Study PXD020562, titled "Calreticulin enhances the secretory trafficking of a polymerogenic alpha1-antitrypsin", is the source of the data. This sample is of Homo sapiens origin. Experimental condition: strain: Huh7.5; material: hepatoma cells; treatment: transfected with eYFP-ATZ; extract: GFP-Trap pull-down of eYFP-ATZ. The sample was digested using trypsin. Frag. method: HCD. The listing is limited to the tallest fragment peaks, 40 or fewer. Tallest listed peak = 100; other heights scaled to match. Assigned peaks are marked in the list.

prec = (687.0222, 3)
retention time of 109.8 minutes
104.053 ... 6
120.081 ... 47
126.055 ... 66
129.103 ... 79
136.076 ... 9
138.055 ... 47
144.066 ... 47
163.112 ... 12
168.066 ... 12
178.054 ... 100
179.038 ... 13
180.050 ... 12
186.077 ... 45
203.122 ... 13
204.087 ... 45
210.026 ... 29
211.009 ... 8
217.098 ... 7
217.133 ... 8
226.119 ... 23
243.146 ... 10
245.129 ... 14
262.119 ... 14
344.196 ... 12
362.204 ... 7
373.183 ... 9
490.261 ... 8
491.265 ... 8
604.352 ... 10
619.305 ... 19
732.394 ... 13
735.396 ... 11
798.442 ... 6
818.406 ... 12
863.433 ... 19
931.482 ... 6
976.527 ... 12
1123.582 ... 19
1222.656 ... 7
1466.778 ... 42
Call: none found
Neutral mass: 2058.045 Da